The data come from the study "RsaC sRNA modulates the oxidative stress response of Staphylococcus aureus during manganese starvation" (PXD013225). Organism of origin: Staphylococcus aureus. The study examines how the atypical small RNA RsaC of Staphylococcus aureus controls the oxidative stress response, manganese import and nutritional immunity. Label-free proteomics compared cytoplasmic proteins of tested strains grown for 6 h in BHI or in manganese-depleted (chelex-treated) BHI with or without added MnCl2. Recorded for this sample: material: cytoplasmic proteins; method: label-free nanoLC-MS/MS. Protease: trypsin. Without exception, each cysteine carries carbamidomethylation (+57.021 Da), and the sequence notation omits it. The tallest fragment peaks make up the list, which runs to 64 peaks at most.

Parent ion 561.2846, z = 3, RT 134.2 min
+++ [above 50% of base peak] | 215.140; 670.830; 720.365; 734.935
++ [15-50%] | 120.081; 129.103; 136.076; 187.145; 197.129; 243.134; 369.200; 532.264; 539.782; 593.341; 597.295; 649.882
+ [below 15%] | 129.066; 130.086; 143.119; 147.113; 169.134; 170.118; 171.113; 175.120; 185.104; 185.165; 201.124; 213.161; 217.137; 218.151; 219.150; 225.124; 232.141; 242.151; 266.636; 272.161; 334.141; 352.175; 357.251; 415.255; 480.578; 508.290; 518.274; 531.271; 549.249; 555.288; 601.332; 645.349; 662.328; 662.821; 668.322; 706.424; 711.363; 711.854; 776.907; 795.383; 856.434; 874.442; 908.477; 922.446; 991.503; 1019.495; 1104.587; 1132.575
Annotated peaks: [(175.120, "y1 +R"), (232.141, "y2 +G"), (369.200, "y3 +H"), (185.104, "y3²⁺"), (532.264, "y4 +Y"), (266.636, "y4²⁺"), (645.349, "y5 +L"), (539.782, "y9²⁺"), (597.295, "y10²⁺ +D"), (670.830, "y11²⁺ +F"), (720.365, "y12²⁺ +V"), (480.578, "y12³⁺"), (776.907, "y13²⁺ +I"), (518.274, "y13³⁺"), (243.134, "b2 +EI"), (874.442, "b8"), (352.175, "y3-NH3"), (531.271, "y9-NH3²⁺"), (711.363, "y12-H2O²⁺"), (711.854, "y12-NH3²⁺"), (225.124, "b2-H2O"), (856.434, "b8-H2O"), (1019.495, "b9-H2O"), (1132.575, "b10-H2O"), (215.140, "a2"), (555.288, "precursor-H2O³⁺"), (185.165, "int IV-CO"), (213.161, "int IV"), (120.081, "imm F"), (136.076, "imm Y")]
Ranking:
1. EIVFDRGGYLYHGR 99%
Modified residues: none
Formula: C77H112N22O21
Matched intensity: 63%
Bonds covered: 11 of 13
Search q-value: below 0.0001
Taxon: Staphylococcus aureus
Measured neutral mass: 1680.832 Da
Stretches of unproven order: R6-G8